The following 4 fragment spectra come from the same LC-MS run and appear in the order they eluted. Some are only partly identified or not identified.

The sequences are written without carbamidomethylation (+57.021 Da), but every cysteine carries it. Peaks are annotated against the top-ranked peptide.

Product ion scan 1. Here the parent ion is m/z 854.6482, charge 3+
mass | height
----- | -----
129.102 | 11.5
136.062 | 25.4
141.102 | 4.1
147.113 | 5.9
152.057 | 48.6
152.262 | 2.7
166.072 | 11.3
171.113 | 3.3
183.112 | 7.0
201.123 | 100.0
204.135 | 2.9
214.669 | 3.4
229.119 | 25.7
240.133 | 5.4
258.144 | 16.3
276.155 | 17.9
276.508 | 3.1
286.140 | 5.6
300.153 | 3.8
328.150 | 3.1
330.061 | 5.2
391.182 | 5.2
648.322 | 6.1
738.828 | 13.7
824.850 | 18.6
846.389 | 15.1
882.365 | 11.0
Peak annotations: 147.113 is y1, 276.155 is y2, 391.182 is y3, 648.322 is y5, 229.119 is b2, 286.140 is b3, 129.102 is y1-H2O, 846.389 is y7-H3PO4, 201.123 is a2, 258.144 is a3, 171.113 is internal LG
Peptide call: DLGS[Phospho]TEDGDGTDDFLT[Phospho]DKEDEK
Assignment confidence: 30%
Not ruled out: DLGST[Phospho]EDGDGTDDFLT[Phospho]DKEDEK - 25%; DLGSTEDGDGT[Phospho]DDFLT[Phospho]DKEDEK - 20%; DLGS[Phospho]TEDGDGT[Phospho]DDFLTDKEDEK - 5%

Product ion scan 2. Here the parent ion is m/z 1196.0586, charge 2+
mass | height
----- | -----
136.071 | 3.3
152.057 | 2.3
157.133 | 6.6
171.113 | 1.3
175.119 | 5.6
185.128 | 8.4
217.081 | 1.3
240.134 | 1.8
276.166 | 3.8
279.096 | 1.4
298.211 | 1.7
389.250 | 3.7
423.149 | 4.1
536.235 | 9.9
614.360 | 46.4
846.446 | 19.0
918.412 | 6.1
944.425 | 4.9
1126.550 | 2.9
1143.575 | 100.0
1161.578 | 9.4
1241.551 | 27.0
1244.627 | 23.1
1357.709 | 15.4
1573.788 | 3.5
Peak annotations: 175.119 is y1, 276.166 is y2, 389.250 is y3, 614.360 is y5, 944.425 is y7, 1241.551 is y10, 185.128 is b2, 298.211 is b3, 846.446 is y7-H3PO4, 1143.575 is y10-H3PO4, 1244.627 is y11-H3PO4, 1357.709 is y12-H3PO4, 1573.788 is y14-H3PO4, 918.412 is b9-H2O, 157.133 is a2, 171.113 is internal LG, 217.081 is internal SE, 279.096 is internal YD, 423.149 is internal GSYD
Peptide call: AILGSYDSELTPAEYS[Phospho]PQLTR
Assignment confidence: 99%
Molecular formula: C102H160N25O39P | Bond coverage: 8 of 20

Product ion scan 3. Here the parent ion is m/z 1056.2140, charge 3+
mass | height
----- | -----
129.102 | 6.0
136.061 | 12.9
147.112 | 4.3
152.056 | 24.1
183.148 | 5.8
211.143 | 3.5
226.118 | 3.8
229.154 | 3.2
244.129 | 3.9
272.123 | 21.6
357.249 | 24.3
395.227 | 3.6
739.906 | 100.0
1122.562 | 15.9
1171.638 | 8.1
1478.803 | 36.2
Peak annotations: 147.112 is y1, 357.249 is y3, 1478.803 is y14, 739.906 is y14^2+, 272.123 is b3, 129.102 is y1-H2O, 244.129 is a3, 183.148 is internal PL-CO, 211.143 is internal PL, 395.227 is internal PPLS
Peptide call: DGVLTLANNVT[Phospho]PAKDVPPLSETEATPVPIK
Assignment confidence: 50%
Not ruled out: DGVLT[Phospho]LANNVTPAKDVPPLSETEATPVPIK - 10%

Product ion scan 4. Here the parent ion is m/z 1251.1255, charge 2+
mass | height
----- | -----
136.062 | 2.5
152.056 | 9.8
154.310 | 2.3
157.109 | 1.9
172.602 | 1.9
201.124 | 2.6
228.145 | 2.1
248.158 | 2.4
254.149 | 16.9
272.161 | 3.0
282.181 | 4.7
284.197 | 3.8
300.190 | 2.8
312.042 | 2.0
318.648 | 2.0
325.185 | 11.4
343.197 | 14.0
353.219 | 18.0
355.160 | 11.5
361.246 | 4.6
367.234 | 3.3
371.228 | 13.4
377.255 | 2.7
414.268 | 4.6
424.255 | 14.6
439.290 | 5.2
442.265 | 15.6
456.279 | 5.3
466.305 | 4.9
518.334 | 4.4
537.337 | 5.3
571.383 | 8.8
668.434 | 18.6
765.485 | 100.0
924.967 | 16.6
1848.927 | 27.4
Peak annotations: 248.158 is y2, 361.246 is y3, 571.383 is y5, 668.434 is y6, 765.485 is y7, 272.161 is b3, 371.228 is b4, 442.265 is b5, 1848.927 is y17-H3PO4, 924.967 is y17-H3PO4^2+, 254.149 is b3-H2O, 353.219 is b4-H2O, 424.255 is b5-H2O, 537.337 is b6-H2O, 414.268 is a5, 201.124 is internal SL, 282.181 is internal ALP, 284.197 is internal LVA, 300.190 is internal SLV, 355.160 is internal PEQ, 518.334 is internal PPPLL
Peptide call: ASLVALPEQTASEEET[Phospho]PPPLLTK
Assignment confidence: 55%
Not ruled out: ASLVALPEQTAS[Phospho]EEETPPPLLTK - 20%; ASLVALPEQT[Phospho]ASEEETPPPLLTK - 10%

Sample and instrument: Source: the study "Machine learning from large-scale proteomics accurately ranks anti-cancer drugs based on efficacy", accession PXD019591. The biological source of the sample is Homo sapiens. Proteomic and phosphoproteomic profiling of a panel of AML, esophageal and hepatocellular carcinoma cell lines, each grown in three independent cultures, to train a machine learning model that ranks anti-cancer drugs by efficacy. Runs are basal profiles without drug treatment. Recorded for this sample: material: cancer cell line. Protein digestion was performed with trypsin. MS/MS acquired on Q Exactive Plus.